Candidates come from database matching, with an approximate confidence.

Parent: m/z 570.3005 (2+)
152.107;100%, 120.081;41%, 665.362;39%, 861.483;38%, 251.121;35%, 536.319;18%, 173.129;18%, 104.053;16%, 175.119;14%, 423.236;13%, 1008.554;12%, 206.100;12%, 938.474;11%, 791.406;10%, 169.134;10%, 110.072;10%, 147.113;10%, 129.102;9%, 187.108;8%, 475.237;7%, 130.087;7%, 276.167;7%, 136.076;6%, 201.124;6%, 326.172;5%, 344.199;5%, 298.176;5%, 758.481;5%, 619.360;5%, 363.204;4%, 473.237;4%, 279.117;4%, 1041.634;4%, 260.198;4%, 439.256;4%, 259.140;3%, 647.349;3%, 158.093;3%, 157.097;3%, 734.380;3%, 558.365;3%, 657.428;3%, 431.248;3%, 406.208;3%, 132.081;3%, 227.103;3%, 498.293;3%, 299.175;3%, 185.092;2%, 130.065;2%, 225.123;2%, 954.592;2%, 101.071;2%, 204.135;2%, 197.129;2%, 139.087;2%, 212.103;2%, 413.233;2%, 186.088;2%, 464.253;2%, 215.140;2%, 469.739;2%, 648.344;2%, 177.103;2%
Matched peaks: 175.119 -> y1 | 276.167 -> y2 | 423.236 -> y3 | 536.319 -> y4 | 665.362 -> y5 | 861.483 -> y6 | 431.248 -> y6(2+) | 1008.554 -> y7 | 279.117 -> b2 | 475.237 -> b3 | 158.093 -> y1-17 | 259.140 -> y2-17 | 406.208 -> y3-17 | 647.349 -> y5-18 | 251.121 -> a2 | 298.176 -> internal K[Crotonyl]E-28 | 326.172 -> internal K[Crotonyl]E | 344.199 -> internal FK[Crotonyl] | 439.256 -> internal K[Crotonyl]EI | 473.237 -> internal FK[Crotonyl]E | 104.053 -> Imm-M | 120.081 -> Imm-F
Candidate sequences:
- MFK[Crotonyl]EIFTR: firm, 99%
Molecular formula: C54H82N12O13S
Theoretical neutral mass: 1138.5845 Da
Intensity explained: 49%
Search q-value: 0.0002
From protein: Magnesium-transporting ATPase, P-type 1 (mgtA, P0ABB9)
Precursor neutral mass: 1138.586 Da

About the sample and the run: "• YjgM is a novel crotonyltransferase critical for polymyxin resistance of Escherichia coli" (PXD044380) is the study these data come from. organism=Escherichia coli. Conditions of this sample: material: whole-cell protein; genotype: wild type; extract: crotonyl-lysine peptide enrichment. The proteins had been digested by trypsin. MS/MS on Q Exactive, fragmentation by HCD.